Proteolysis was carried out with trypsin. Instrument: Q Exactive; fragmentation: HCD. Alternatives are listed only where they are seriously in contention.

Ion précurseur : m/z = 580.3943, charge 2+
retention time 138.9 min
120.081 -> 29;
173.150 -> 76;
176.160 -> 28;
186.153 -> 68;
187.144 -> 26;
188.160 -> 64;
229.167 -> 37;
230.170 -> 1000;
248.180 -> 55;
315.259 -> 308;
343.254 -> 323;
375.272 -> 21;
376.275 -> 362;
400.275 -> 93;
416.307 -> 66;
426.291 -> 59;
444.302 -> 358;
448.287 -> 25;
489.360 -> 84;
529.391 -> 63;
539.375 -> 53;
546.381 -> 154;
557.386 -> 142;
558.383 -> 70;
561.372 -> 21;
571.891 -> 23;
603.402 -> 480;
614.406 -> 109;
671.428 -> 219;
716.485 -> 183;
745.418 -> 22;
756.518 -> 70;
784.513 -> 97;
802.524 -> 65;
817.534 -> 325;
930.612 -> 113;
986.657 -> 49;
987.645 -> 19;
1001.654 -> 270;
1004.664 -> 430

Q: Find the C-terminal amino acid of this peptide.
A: It is lysine (K).

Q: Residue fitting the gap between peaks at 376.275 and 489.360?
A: A difference of 113.085 is observed; it matches leucine or isoleucine (L/I), residue mass 113.084.

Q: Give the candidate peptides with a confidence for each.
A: (tmt)-LTIGGIK(tmt)
Probability correct: 99%

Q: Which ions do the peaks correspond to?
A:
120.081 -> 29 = n/a;
173.150 -> 76 = n/a;
176.160 -> 28 = n/a;
186.153 -> 68 = n/a;
187.144 -> 26 = n/a;
188.160 -> 64 = n/a;
229.167 -> 37 = n/a;
230.170 -> 1000 = whole tag;
248.180 -> 55 = n/a;
315.259 -> 308 = a1;
343.254 -> 323 = b1;
375.272 -> 21 = n/a;
376.275 -> 362 = y1;
400.275 -> 93 = n/a;
416.307 -> 66 = a2;
426.291 -> 59 = b2-H2O;
444.302 -> 358 = b2;
448.287 -> 25 = n/a;
489.360 -> 84 = y2;
529.391 -> 63 = a3;
539.375 -> 53 = b3-H2O;
546.381 -> 154 = y3;
557.386 -> 142 = b3;
558.383 -> 70 = n/a;
561.372 -> 21 = n/a;
571.891 -> 23 = n/a;
603.402 -> 480 = y4;
614.406 -> 109 = b4;
671.428 -> 219 = b5;
716.485 -> 183 = y5;
745.418 -> 22 = n/a;
756.518 -> 70 = a6;
784.513 -> 97 = b6;
802.524 -> 65 = n/a;
817.534 -> 325 = y6;
930.612 -> 113 = n/a;
986.657 -> 49 = n/a;
987.645 -> 19 = n/a;
1001.654 -> 270 = n/a;
1004.664 -> 430 = n/a

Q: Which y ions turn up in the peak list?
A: y1, y2, y3, y4, y5 and y6.